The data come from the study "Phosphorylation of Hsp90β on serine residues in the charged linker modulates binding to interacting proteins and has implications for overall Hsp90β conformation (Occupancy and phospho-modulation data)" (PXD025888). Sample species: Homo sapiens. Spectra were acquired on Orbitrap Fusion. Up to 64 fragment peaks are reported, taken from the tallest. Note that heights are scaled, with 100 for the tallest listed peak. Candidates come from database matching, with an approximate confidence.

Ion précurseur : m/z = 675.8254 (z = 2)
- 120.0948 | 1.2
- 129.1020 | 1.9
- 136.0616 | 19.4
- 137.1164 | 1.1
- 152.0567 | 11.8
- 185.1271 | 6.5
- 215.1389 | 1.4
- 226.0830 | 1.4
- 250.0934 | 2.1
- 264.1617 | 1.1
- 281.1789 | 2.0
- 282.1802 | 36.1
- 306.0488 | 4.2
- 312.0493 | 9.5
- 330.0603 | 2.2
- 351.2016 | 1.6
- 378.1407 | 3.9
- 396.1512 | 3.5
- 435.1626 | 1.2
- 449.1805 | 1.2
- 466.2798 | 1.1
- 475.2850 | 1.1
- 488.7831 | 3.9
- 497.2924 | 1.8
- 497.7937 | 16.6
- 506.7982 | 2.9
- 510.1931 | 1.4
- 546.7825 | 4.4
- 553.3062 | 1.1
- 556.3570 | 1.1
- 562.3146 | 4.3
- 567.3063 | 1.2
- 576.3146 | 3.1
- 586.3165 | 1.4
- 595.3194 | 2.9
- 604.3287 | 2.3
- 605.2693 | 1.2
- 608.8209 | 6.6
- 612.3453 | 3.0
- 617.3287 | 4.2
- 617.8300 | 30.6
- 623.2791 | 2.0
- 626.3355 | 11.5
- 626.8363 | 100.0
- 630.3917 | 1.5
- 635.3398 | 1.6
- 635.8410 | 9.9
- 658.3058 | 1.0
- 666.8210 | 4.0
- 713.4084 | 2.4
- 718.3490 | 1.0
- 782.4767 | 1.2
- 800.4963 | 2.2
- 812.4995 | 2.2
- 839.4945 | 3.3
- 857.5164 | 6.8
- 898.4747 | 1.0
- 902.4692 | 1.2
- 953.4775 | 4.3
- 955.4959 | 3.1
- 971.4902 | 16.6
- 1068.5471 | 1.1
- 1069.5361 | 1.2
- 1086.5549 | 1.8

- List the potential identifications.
  EEHGGLIR[Label:13C(6)15N(4)]S[Phospho]PR[Label:13C(6)15N(4)] [99%]

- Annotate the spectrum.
  185.1271	y1
282.1802	y2
351.2016	y3-H3PO4
378.1407	b3-H2O
396.1512	b3
435.1626	b4-H2O
449.1805	y3
497.7937	y9-H3PO4^2
510.1931	b5
546.7825	y9^2
562.3146	y10-H3PO4^2
605.2693	b6-H2O
623.2791	b6
626.8363	p-H3PO4^2
630.3917	y5-H3PO4
666.8210	p-H2O^2
718.3490	b7-H2O
800.4963	y7-H3PO4
857.5164	y8-H3PO4
898.4747	y7
902.4692	b8
955.4959	y8
971.4902	b9-H3PO4
1068.5471	b10-H3PO4
1069.5361	b10-H3PO4 13C

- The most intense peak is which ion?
  The peak at m/z 626.8363 is p-H3PO4^2: the whole peptide after loss of phosphoric acid.